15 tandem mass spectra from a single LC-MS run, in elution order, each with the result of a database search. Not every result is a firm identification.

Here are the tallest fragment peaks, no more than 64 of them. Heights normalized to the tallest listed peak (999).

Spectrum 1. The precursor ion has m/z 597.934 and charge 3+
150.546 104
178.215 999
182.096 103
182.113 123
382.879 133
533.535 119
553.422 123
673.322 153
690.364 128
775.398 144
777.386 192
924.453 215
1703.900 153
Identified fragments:
mz,ion
673.32,y12^2
775.40,y6
Best match: TEESPASDEAGEK[GG]EAK
Certainty: low
Lower-ranked matches: TEESPASDEAGEKEAK[GG] (very low)
Same sequence; the site is what is uncertain.

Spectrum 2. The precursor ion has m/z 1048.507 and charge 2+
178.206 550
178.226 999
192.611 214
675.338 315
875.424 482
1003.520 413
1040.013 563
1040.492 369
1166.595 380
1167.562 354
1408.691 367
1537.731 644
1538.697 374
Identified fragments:
mz,ion
675.34,y5
875.42,y7
1003.52,y8
1040.01,prec-17^2
1166.60,y9
1408.69,y10
1537.73,y11
Best match: MVQEAEK[GG]YKAEDEKQR
Certainty: high
Lower-ranked matches: none
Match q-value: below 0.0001

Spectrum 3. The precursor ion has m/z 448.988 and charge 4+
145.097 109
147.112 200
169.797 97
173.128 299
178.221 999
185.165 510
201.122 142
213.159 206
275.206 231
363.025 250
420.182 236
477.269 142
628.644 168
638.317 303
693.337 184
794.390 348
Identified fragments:
mz,ion
147.11,y1
173.13,internal-IS-28
185.17,a2
201.12,internal-IS
213.16,b2
275.21,y2
477.27,y4
638.32,y10-18^2
693.34,y6
794.39,y7
Best match: VISSIEQK[GG]TDTSDKK
Certainty: high
Lower-ranked matches: none
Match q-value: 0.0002

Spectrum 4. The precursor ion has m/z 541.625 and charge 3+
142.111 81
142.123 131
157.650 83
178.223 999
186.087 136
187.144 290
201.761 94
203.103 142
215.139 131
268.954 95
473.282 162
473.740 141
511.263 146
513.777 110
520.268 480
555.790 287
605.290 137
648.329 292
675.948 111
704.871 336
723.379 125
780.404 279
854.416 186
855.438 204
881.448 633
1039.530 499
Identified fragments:
mz,ion
187.14,a2
215.14,b2
511.26,y8-18^2
520.27,y8^2
555.79,y9^2
648.33,y11^2
704.87,y12^2
1039.53,y8
Best match: ITIGQAPTEK[GG]GHTR
Certainty: high
Lower-ranked matches: none
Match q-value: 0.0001

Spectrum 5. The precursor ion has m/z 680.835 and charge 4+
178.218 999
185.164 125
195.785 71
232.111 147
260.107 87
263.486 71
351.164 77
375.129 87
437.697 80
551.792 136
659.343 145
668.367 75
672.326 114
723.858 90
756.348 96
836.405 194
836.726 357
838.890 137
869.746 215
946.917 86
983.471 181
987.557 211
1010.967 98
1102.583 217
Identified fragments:
mz,ion
185.16,a2
551.79,y9^2
659.34,y12^2
723.86,y13^2
836.73,y21^3
838.89,y15^2
869.75,y22^3
946.92,y17^2
1010.97,y18^2
1102.58,y9
Best match: IVK[GG]MNKSEDDESGAGELTREELR
Certainty: moderate
Lower-ranked matches: IVKMNK[GG]SEDDESGAGELTREELR (very low)
Same sequence; the site is what is uncertain.

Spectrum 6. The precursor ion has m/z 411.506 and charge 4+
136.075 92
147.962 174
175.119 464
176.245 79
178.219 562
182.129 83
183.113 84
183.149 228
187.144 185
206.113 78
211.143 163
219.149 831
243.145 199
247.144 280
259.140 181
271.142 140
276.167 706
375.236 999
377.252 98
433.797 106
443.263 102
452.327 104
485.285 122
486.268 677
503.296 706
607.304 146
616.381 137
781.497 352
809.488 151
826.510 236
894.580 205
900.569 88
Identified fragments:
mz,ion
175.12,y1
183.15,internal-PL-28
211.14,internal-PL
219.15,a2
243.15,y4-18^2
247.14,b2
259.14,y2-17
276.17,y2
375.24,y3
485.29,y4-18
486.27,y4-17
503.30,y4
616.38,y5
809.49,y7-17
826.51,y7
Best match: VFTKVK[GG]PLLQVTR
Certainty: low
Lower-ranked matches: VFTK[GG]VKPLLQVTR (low)
Same sequence; the site is what is uncertain.

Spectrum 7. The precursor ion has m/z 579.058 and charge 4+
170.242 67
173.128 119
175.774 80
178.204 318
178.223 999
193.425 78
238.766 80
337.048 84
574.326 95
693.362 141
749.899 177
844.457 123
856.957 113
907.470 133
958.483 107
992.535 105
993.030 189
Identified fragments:
mz,ion
173.13,a2
693.36,y10^2
749.90,y11^2
844.46,y6
856.96,y13^2
907.47,y14^2
992.54,y16^2
993.03,y16^2+i
Best match: VTEGLTDVILYHQPDDK[GG]KK
Certainty: low
Lower-ranked matches: VTEGLTDVILYHQPDDKK[GG]K (low)
Same sequence; the site is what is uncertain.

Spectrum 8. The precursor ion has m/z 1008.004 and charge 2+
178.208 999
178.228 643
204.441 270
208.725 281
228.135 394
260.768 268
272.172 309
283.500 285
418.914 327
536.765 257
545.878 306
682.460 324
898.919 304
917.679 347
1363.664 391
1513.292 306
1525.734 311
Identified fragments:
mz,ion
228.14,b2
272.17,y2
1525.73,y12
Best match: INVYYNEATGNK[GG]YVPR
Certainty: low
Lower-ranked matches: none

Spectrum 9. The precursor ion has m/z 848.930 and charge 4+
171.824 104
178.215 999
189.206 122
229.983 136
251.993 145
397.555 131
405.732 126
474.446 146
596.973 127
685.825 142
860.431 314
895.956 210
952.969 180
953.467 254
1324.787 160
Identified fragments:
mz,ion
860.43,y16^2
895.96,y17^2
952.97,y18^2
953.47,y18^2+i
Best match: KIYQNIQDGSLDLNAAESGVQHK[GG]PSAPQGGR
Certainty: low
Lower-ranked matches: K[GG]IYQNIQDGSLDLNAAESGVQHKPSAPQGGR (very low)
Same sequence; the site is what is uncertain.

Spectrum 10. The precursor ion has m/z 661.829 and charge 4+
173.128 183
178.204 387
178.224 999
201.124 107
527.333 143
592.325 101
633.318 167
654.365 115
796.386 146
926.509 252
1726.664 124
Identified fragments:
mz,ion
633.32,y5
796.39,y6
Best match: LQTM[Oxidation]K[GG]EELDFQKNIYSEELR
Certainty: very low
Lower-ranked matches: LQTM[Oxidation]KEELDFQK[GG]NIYSEELR (very low)
Same sequence; the site is what is uncertain.

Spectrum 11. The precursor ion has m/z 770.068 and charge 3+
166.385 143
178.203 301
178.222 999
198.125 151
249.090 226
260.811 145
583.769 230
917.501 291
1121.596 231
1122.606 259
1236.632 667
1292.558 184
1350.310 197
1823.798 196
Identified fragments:
mz,ion
249.09,b2
917.50,y7
1121.60,y9
1122.61,y9+i
1236.63,y10
Best match: TM[Oxidation]LELLNQLDGFEATK[GG]NIK
Certainty: low
Lower-ranked matches: none

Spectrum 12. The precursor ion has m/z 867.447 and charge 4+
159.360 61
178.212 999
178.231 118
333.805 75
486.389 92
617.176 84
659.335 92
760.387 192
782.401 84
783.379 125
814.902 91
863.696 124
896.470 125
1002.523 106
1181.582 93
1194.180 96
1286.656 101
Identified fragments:
mz,ion
659.34,y7
760.39,y8
783.38,b7
896.47,b8
1002.52,y9
1181.58,b11
Best match: VIHDNFGIVEGLM[Oxidation]TTVHAITATQK[GG]TVDGPSGK
Certainty: low
Lower-ranked matches: none

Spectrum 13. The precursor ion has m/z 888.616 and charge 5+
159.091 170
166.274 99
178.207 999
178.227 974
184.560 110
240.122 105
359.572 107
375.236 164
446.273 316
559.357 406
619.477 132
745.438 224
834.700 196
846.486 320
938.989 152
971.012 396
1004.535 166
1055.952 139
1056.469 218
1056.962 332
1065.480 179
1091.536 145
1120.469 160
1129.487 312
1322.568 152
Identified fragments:
mz,ion
159.09,W immonium
375.24,y3
446.27,y4
559.36,y5
745.44,y6
846.49,y7
1129.49,b19^2
1322.57,b23^2
Best match: MTVAHMWFDNQIHEADTTENQSGVSFDK[GG]TSATWLALSR
Certainty: low
Lower-ranked matches: none

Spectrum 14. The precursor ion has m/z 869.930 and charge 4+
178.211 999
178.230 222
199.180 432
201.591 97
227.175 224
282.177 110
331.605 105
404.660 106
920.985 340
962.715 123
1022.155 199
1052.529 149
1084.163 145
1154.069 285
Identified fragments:
mz,ion
199.18,a2
227.18,b2
920.99,y15^2
1022.16,y25^3
1084.16,y27^3
1154.07,y19^2
Best match: ILADPSDDTK[GG]GFFDPNTHENLTYLQLLER
Certainty: low
Lower-ranked matches: none

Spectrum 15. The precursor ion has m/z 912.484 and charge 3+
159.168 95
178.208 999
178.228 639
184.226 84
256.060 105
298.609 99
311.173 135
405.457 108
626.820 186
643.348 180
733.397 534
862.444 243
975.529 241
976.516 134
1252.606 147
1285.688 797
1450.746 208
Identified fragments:
mz,ion
311.17,internal-VPN
626.82,b9^2
643.35,y12^2
733.40,y7
862.44,y8
975.53,y9
976.52,b7-18
1252.61,b9
1285.69,y12
1450.75,b11
Best match: FQK[GG]TLYVEEVVPNVIEPSFGLGR
Certainty: low
Lower-ranked matches: none

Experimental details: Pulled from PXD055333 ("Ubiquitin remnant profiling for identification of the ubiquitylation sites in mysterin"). Source species: Homo sapiens. The sample: strain: HEK293T; material: cells; genotype: mysterin RING finger and ATPase mutant (H4014N/K2426A/K2775A) overexpression; extract: K-ε-GG ubiquitin remnant peptide enrichment. For digestion, trypsin was used. Fragmentation by HCD; spectra measured on Orbitrap Fusion Lumos.